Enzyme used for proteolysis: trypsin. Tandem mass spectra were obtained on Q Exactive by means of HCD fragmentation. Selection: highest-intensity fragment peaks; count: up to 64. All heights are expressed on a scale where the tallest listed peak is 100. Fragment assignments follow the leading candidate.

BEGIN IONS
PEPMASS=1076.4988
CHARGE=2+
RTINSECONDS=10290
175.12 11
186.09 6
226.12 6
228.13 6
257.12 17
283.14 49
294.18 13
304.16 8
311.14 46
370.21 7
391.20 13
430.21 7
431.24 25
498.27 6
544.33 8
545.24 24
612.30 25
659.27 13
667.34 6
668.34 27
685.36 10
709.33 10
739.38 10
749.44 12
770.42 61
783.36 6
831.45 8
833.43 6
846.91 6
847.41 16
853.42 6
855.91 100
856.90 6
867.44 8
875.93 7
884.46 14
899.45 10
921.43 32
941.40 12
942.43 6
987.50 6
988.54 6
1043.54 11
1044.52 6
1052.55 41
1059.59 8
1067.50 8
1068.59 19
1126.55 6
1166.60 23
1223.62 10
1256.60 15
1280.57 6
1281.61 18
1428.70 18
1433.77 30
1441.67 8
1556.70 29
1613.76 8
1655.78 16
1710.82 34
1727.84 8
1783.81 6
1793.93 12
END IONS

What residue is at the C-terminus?
K (lysine).

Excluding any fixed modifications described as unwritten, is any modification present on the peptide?
No, none.

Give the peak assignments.
294.18	y2 +FK
431.24	y3 +H
544.33	y4 +I
770.42	y6 +PE
884.46	y7 +N
1052.55	y9 +PA
1166.60	y10 +N
1281.61	y11 +D
1428.70	y12 +F
1613.76	y14 +GQ
1710.82	y15 +P
855.91	y15++
921.43	y16++ +M
311.14	b2 +YF
846.91	y15-H2O++
847.41	y15-NH3++
283.14	a2
1067.50	parent-H2O++
186.09	GQ internal
430.21	PGQF internal
545.24	PGQFD internal
659.27	PGQFDN internal

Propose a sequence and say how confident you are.
YFMPGQFDNPANPEIHFK (99%)

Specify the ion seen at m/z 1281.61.
The peak at m/z 1281.61 is the ion y11, which here means the last 11 residues (DNPANPEIHFK), charge 1+.